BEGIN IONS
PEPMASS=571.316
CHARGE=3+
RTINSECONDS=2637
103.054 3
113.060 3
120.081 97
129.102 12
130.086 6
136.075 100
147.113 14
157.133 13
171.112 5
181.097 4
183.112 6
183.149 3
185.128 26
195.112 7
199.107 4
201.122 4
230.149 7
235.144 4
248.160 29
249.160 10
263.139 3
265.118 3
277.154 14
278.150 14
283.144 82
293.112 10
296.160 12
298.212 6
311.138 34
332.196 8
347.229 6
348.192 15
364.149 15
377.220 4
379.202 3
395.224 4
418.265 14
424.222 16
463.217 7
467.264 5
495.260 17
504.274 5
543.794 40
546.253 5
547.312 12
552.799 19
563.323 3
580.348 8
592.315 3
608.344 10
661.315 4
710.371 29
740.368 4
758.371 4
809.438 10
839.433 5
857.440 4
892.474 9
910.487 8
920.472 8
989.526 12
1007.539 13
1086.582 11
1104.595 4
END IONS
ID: FYLALPPTVYEAVTK [secure]
Modified residues: none
Chemical formula: C84H126N16O22
Monoisotopic mass: 1710.9233 Da
Intensity explained: 92%
Backbone bonds with an ion: 13 of 14
Observed mass: 1710.926 Da
Residues whose order the peaks leave open: F1-Y2
Fragment annotation: 120.081 (imm. F); 129.102 (y1-H2O+); 130.086 (y1-NH3+); 136.075 (imm. Y); 147.113 (y1+); 157.133 (int(LA-CO)); 171.112 (int(AV)); 181.097 (int(PT-H2O)); 185.128 (int(LA)); 195.112 (int(PP)); 199.107 (int(PT)); 201.122 (y4-NH3++); 230.149 (y2-H2O+); 235.144 (int(VY-CO)); 248.160 (y2+); 249.160 (int(YL-CO)); 263.139 (int(VY)); 265.118 (int(YE-CO)); 277.154 (int(YL)); 278.150 (int(PPT-H2O)); 283.144 (a2+); 293.112 (int(YE)); 296.160 (int(PPT)); 298.212 (int(LAL)); 311.138 (b2+); 347.229 (y3+); 348.192 (int(YLA)); 364.149 (int(YEA)); 418.265 (y4+); 424.222 (b3+); 463.217 (int(VYEA)); 467.264 (a4+); 495.260 (b4+); 504.274 (y9++); 543.794 (y10-H2O++); 547.312 (y5+); 552.799 (y10++); 580.348 (a5+); 608.344 (b5+); 661.315 (int(PTVYEA)); 710.371 (y6+); 809.438 (y7+); 892.474 (y8-H2O+); 910.487 (y8+); 989.526 (y9-H2O+); 1007.539 (y9+); 1086.582 (y10-H2O+); 1104.595 (y10+)

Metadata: The biological source of the sample is Homo sapiens. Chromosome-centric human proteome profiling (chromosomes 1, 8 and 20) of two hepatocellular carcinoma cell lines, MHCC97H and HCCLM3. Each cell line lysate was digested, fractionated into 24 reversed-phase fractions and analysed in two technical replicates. Sample conditions: run type: fraction series; strain: MHCC97H; material: cells; health: hepatocellular carcinoma; method: Q Exactive, data-dependent LC-MS/MS. Fragmented using HCD.